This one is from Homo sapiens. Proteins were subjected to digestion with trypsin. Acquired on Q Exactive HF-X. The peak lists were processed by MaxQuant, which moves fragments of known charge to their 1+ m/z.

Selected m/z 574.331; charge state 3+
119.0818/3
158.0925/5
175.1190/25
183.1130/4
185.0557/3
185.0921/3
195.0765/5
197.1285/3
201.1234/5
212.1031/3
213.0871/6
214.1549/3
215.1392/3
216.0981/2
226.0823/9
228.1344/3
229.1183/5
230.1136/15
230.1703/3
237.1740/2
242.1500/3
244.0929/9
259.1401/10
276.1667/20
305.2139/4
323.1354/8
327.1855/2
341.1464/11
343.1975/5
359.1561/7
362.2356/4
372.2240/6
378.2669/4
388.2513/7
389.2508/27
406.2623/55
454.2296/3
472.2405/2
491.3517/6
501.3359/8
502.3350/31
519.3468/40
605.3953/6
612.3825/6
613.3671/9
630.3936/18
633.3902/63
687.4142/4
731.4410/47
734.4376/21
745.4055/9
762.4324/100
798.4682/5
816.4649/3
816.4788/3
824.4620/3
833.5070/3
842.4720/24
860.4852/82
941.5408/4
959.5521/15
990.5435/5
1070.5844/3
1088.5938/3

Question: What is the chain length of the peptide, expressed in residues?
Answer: Length: 12 residues.

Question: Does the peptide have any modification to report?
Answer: Yes, the following: a TMTpro tag on the N-terminus.

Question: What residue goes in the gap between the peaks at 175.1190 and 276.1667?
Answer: The gap equals 101.0477 and corresponds to threonine (T), which has a residue mass of 101.0477.

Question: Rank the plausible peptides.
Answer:
1. [TMTpro]-TINEVETQILTR	very strong, 99%

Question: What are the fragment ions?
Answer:
m/z 158.0925: y1-NH3
m/z 175.1190: y1
m/z 197.1285: int(LT-H2O)
m/z 201.1234: int(EV-CO)
m/z 212.1031: int(TQ-H2O)
m/z 214.1549: int(QI-CO)
m/z 215.1392: int(LT)
m/z 216.0981: int(NE-CO)
m/z 226.0823: int(NE-H2O)
m/z 228.1344: int(IN)
m/z 229.1183: int(EV)
m/z 230.1136: int(TQ)
m/z 242.1500: int(QI)
m/z 244.0929: int(NE)
m/z 259.1401: y2-NH3
m/z 276.1667: y2
m/z 305.2139: intact tag
m/z 341.1464: int(ETQ-H2O)
m/z 343.1975: int(TQI)
m/z 359.1561: int(ETQ)
m/z 372.2240: y3-NH3
m/z 378.2669: a1
m/z 389.2508: y3
m/z 406.2623: b1
m/z 472.2405: int(ETQI)
m/z 491.3517: a2
m/z 501.3359: b2-H2O
m/z 502.3350: y4
m/z 519.3468: b2
m/z 605.3953: a3
m/z 612.3825: y5-H2O
m/z 613.3671: y5-NH3
m/z 630.3936: y5
m/z 633.3902: b3
m/z 731.4410: y6
m/z 734.4376: a4
m/z 745.4055: b4-NH3
m/z 762.4324: b4
m/z 842.4720: y7-H2O
m/z 860.4852: y7
m/z 941.5408: y8-H2O
m/z 959.5521: y8
m/z 990.5435: b6
m/z 1070.5844: y9-H2O
m/z 1088.5938: y9

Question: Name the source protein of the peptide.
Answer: Alpha-actinin-2 (ACTN2, P35609), residues 734 to 745.

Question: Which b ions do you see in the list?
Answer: b1, b2, b3, b4 and b6.

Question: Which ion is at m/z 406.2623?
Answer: The ion observed at m/z 406.2623 is b1. It represents the first residue (T), charge 1+.

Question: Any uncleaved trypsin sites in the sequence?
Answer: Missed sites: 0.